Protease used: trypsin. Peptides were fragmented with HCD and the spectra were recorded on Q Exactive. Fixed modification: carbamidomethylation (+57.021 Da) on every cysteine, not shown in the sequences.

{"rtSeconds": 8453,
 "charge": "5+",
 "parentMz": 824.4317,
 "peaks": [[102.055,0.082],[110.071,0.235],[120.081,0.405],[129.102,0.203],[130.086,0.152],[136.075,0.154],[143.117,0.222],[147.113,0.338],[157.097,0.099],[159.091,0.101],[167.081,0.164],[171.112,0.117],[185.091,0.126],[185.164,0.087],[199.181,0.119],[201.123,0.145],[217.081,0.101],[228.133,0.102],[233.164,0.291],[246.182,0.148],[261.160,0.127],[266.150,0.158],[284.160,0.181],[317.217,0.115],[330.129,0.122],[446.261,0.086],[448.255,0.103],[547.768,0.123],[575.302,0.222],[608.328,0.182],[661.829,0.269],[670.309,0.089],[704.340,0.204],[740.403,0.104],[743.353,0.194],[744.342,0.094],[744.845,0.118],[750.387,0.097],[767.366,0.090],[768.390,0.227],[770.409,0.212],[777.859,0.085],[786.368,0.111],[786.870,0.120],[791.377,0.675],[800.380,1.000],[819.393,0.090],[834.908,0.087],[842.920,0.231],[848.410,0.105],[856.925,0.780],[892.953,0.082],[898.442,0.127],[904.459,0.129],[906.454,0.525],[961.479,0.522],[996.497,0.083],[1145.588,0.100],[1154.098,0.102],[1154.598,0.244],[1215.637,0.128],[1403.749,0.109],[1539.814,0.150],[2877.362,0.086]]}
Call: LFNNKPNEHLDYNLVPSVIFSHPPIGTIGLSEEEAVK
Est. probability: 90%
Calculated mass: 4117.1160 Da; Precursor error: +1.5 ppm; Cleavages seen: 17 of 36
Peak identities:
102.055  immonium E
110.071  immonium H
120.081  immonium F
129.102  y1-H2O
130.086  y1-NH3
136.075  immonium Y
143.117  IG-CO internal
147.113  y1
157.097  PS-CO internal
167.081  PS-H2O internal
171.112  IG internal
185.091  PS internal
201.123  LS internal
217.081  SE internal
228.133  NL internal
233.164  a2
246.182  y2
261.160  b2
266.150  VPS-H2O internal
284.160  VPS internal
317.217  y3
330.129  EEA internal
446.261  y4
547.768  b9++
575.302  y5
661.829  b11++
704.340  y6
743.353  b12++
770.409  y15++
791.377  y7
800.380  b13++
848.410  b14-NH3++
856.925  b14++
904.459  y8
906.454  b15++
961.479  y9
1145.588  y22-NH3++
1154.098  y22++
1154.598  y22++ M+1
1539.814  y15